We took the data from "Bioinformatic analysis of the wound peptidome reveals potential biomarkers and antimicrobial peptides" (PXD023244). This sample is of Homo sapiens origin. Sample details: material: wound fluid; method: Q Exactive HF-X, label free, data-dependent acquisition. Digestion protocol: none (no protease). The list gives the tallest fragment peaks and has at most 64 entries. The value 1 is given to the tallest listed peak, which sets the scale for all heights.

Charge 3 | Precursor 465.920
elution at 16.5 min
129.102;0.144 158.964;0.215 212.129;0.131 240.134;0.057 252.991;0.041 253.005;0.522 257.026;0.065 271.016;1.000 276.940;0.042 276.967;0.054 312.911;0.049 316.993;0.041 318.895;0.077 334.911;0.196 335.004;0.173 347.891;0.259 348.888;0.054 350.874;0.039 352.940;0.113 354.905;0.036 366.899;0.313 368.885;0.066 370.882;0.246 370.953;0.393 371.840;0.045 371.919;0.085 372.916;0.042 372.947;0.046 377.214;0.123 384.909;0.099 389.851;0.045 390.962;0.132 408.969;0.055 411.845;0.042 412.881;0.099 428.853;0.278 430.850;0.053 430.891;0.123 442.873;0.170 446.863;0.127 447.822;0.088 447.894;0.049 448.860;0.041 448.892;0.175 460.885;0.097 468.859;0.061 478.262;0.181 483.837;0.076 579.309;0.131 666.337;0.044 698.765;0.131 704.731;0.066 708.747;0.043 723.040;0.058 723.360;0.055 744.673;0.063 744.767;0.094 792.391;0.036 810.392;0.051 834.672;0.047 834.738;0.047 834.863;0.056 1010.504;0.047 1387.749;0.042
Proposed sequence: KEKVTSGSTTTTR
Confidence: high
Alternative assignments: none
PTMs: none
Matched intensity: 9%
Peak annotations:
129.102;0.144(?) 158.964;0.215(?) 212.129;0.131(?) 240.134;0.057(b(2)-18) 252.991;0.041(?) 253.005;0.522(?) 257.026;0.065(?) 271.016;1.000(?) 276.940;0.042(?) 276.967;0.054(?) 312.911;0.049(?) 316.993;0.041(?) 318.895;0.077(?) 334.911;0.196(?) 335.004;0.173(?) 347.891;0.259(?) 348.888;0.054(?) 350.874;0.039(?) 352.940;0.113(?) 354.905;0.036(?) 366.899;0.313(?) 368.885;0.066(?) 370.882;0.246(?) 370.953;0.393(?) 371.840;0.045(?) 371.919;0.085(?) 372.916;0.042(?) 372.947;0.046(?) 377.214;0.123(y(3)) 384.909;0.099(?) 389.851;0.045(?) 390.962;0.132(?) 408.969;0.055(?) 411.845;0.042(?) 412.881;0.099(?) 428.853;0.278(?) 430.850;0.053(?) 430.891;0.123(?) 442.873;0.170(?) 446.863;0.127(?) 447.822;0.088(?) 447.894;0.049(?) 448.860;0.041(?) 448.892;0.175(?) 460.885;0.097(?) 468.859;0.061(?) 478.262;0.181(y(4)) 483.837;0.076(?) 579.309;0.131(y(5)) 666.337;0.044(y(6)) 698.765;0.131(?) 704.731;0.066(?) 708.747;0.043(?) 723.040;0.058(?) 723.360;0.055(y(7)) 744.673;0.063(?) 744.767;0.094(?) 792.391;0.036(y(8)-18) 810.392;0.051(y(8)) 834.672;0.047(?) 834.738;0.047(?) 834.863;0.056(?) 1010.504;0.047(y(10)) 1387.749;0.042(?)